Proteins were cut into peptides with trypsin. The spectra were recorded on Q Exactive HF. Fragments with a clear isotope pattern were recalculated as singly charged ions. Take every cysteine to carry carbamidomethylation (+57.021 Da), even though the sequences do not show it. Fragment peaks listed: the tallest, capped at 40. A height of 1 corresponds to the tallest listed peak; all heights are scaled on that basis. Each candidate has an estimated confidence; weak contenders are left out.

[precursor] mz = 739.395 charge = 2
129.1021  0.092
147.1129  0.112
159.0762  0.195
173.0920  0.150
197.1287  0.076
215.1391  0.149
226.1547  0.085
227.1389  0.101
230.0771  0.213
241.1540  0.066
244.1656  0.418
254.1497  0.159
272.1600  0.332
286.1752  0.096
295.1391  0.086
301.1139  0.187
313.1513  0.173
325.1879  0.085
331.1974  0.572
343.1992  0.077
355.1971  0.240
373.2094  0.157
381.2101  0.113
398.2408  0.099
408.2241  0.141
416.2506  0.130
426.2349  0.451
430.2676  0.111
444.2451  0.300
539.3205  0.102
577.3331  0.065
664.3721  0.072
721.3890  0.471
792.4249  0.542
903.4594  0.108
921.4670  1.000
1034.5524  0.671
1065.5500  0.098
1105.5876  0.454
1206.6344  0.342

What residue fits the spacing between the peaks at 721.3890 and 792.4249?
With a residue mass of 71.0371, alanine (A) matches the gap of 71.0359.

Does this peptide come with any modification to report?
No, there is none to report.

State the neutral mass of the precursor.
It is 1476.775 Da, since (m/z − 1.00728) × 2 gives that value.

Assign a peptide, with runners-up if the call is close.
TGLTAIEAGSFVSPK (confident, 99%)

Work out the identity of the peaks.
921.4670 y9; 1034.5524 y10; 331.1974 y3; 792.4249 y8; 721.3890 y7; 1105.5876 y11; 426.2349 b5-H2O; 244.1656 y2; 1206.6344 y12; 272.1600 b3; 444.2451 b5; 355.1971 b4-H2O; 159.0762 b2; 254.1497 b3-H2O; 373.2094 b4; 173.0920 internal-TA; 215.1391 internal-LT; 416.2506 a5; 147.1129 y1; 430.2676 y4; 903.4594 y9-H2O; 539.3205 b6-H2O; 227.1389 y2-NH3; 286.1752 internal-LTA; 129.1021 y1-H2O; 226.1547 y2-H2O; 343.1992 internal-GLTA; 197.1287 internal-LT-H2O; 664.3721 y6; 577.3331 y5

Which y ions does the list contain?
y1, y2, y3, y4, y5, y6, y7, y8, y9, y10, y11 and y12.

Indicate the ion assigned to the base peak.
m/z 921.4670 corresponds to y9, i.e. the last 9 residues (EAGSFVSPK), charge 1+.

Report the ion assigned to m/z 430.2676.
Ion y4 is the peak at m/z 430.2676: the last 4 residues (VSPK), charge 1+.